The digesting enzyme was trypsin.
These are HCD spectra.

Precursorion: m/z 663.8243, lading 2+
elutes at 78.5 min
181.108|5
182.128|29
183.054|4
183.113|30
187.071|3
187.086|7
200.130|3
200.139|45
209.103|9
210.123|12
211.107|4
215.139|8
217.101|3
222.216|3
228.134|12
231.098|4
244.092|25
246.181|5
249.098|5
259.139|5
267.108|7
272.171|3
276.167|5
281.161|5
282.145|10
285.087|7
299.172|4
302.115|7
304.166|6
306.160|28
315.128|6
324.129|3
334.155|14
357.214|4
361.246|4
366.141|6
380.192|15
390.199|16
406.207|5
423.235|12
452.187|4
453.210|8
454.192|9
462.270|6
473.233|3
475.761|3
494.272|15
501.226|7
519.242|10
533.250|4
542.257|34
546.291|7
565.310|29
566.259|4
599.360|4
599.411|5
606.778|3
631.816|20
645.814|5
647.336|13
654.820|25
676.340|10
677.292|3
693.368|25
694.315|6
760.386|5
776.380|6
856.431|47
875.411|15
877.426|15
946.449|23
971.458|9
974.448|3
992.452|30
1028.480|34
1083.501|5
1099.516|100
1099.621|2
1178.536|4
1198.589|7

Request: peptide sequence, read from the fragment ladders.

Taking the precursor at m/z 663.8243 with its charge of 2+, we get a neutral mass of 1325.634 Da.

Beginning at water plus a proton (19.018), read the y ions from the C-terminus:
y2 276.167: +257.149 = possibly E + K, or R + T (order not shown)
y3 423.235: +147.068 = F
y4 494.272: +71.037 = A
y5 565.310: +71.038 = A
y6 693.368: +128.058 = Q
y7 856.431: +163.063 = Y
y8 971.458: +115.027 = D
y9 1028.480: +57.022 = G
y10 1099.516: +71.036 = A
y11 1198.589: +99.073 = V
Intact peptide (MH+) less the final y ion: 128.05 = Q

b ladder as read from the N-terminus, with a proton (1.007) as the base:
b2 228.134: +227.127 = possibly A + R, or L/I + N, or Q + V (order not shown)
b3 299.172: +71.038 = A

Together the steps give QVAGDYQAAF[gap 257.149], with each open stretch written as its mass.

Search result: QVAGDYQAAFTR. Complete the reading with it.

257.149 = TR (calculated 257.149)
Calculated mass 1325.636 Da; observed 1325.634 Da.

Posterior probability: 0.99
Peak labels:
  276.167 y2
  423.235 y3
  494.272 y4
  565.310 y5
  693.368 y6
  856.431 y7
  971.458 y8
  1028.480 y9
  1099.516 y10
  1198.589 y11
  228.134 b2
  299.172 b3
  259.139 y2-NH3
  406.207 y3-NH3
  676.340 y6-NH3
  210.123 b2-H2O
  211.107 b2-NH3
  281.161 b3-H2O
  282.145 b3-NH3
  453.210 b5-H2O
  454.192 b5-NH3
  200.139 a2
  654.820 parent-H2O++
  244.092 internal-AGD
Probable co-eluting peptide: FWDTETGNEVK [z=2] - y2 246.181, b2 334.155, y5 546.291, y6 647.336, y7 776.380, y8 877.426, y9 992.452, y10 1178.536